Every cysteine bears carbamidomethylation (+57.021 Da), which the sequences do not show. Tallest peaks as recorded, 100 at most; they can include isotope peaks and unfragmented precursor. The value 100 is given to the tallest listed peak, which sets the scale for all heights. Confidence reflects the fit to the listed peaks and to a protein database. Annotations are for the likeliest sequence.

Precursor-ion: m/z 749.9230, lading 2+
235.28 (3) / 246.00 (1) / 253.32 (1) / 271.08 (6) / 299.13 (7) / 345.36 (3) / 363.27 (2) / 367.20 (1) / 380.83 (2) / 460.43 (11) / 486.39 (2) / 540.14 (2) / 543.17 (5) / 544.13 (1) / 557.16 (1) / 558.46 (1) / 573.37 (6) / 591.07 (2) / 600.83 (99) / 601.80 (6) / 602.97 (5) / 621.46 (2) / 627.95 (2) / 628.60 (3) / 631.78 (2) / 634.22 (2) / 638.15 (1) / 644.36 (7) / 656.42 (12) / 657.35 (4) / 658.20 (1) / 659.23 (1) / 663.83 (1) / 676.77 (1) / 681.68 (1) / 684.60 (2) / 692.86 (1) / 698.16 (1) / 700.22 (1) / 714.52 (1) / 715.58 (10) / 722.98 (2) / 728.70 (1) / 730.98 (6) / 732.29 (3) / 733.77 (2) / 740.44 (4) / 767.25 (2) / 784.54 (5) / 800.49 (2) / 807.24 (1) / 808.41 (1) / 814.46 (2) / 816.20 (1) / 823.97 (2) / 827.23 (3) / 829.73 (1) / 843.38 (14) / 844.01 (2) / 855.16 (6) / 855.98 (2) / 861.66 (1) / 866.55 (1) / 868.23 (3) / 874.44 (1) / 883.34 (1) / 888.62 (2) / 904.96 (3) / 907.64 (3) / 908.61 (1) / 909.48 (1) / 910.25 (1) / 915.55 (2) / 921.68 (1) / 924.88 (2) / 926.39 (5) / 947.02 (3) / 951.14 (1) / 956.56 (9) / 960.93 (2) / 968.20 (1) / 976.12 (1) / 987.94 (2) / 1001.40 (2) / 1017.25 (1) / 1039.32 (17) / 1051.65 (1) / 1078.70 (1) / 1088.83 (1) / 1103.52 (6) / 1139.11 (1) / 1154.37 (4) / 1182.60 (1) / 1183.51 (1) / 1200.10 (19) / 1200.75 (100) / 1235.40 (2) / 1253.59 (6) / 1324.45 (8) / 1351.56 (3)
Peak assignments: 345.36: y(3) +VAR; 460.43: y(4) +D; 573.37: y(5) +I; 644.36: y(6) +A; 715.58: y(7) +A; 843.38: y(8) +Q; 956.56: y(9) +L; 1103.52: y(10) +F; 1200.75: y(11) +P; 600.83: y(11)^2; 299.13: b(4); 543.17: b(6) +PF; 656.42: b(7) +L; 784.54: b(8) +Q; 926.39: b(10) +AA; 1039.32: b(11) +I; 1154.37: b(12) +D; 1253.59: b(13) +V; 271.08: a(4); 544.13: b(6) M+1
Peptide matches: {"GGAIPFLQAAIDVAR": "very strong"}
Calculated mass: 1497.8304 Da
Precursor error: +0.7 ppm
Explained intensity: 66%
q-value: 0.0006
Source protein: Os06g0231300 protein (Os06g0231300, A3B9X9)
Residues whose order the peaks leave open: G1-I4, A14-R15

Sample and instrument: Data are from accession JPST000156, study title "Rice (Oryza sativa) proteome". The sample was taken from Oryza sativa. Sample conditions: material: undifferentiated cultured cells; extract: tryptic digest; fraction: IEF fraction 4. Enzyme used for proteolysis: trypsin. The data come from LTQ Orbitrap. The fragment scans are low resolution (about ±0.5 m/z).